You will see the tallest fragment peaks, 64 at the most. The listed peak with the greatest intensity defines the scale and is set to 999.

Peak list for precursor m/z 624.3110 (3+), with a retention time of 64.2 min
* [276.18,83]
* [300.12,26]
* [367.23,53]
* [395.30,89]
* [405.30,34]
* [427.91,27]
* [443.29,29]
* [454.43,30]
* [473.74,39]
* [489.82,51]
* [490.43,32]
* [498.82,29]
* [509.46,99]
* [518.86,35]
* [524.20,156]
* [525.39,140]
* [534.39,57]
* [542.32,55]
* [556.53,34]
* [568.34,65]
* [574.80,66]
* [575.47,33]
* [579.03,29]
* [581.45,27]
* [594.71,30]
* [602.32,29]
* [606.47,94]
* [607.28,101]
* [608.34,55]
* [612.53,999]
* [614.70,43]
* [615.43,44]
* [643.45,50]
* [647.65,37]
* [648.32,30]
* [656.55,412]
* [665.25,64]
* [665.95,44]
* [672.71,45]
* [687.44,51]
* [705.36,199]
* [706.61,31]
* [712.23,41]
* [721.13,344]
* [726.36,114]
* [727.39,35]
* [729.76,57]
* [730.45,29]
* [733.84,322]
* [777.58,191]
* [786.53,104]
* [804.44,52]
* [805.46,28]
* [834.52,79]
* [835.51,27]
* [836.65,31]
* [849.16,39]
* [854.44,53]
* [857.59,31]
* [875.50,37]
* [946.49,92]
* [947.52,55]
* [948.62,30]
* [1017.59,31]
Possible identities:
1. EGIIEYVAAAQTGYETR: confident, 99%
PTMs: none | Formula: C82H127N21O29 | Calculated monoisotopic mass: 1869.9109 Da | Precursor error: +0.2 ppm | Explained intensity: 53% | Bond coverage: 11 of 16 | Precursor neutral mass: 1869.911 Da | Residues whose order the peaks leave open: E1-I3, I4-E5, T12-G13, T16-R17
Annotation:
ion	m/z
y2	276.18
b3	300.12
b4-H2O	395.30
y3	405.30
b9 2+	473.74
y9 2+	498.82
b10 2+	509.46
b5-H2O	524.20
y10 2+	534.39
b5	542.32
y4	568.34
y5-H2O	607.28
y12-H2O 2+	656.55
b6	705.36
y13-H2O 2+	721.13
y6	726.36
y6 isotope	727.39
b14 2+	733.84
y14-H2O 2+	777.58
y14 2+	786.53
b7	804.44
b7 isotope	805.46
y7	854.44
b8	875.50
b9	946.49
b9 isotope	947.52
b10	1017.59

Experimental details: Conditions of this sample: run type: fraction series; organism: Methanosaeta and Candidatus Velamenicoccus archaeovorus (enrichment culture); material: cells; medium: methanogenic medium with limonene as carbon source; extract: 10 000 S pellet (10kS cells); fraction: gel slice 04. Cleaved with trypsin. Run on LTQ Orbitrap Velos, fragmented with CID. The fragment scans are low resolution (about ±0.5 m/z).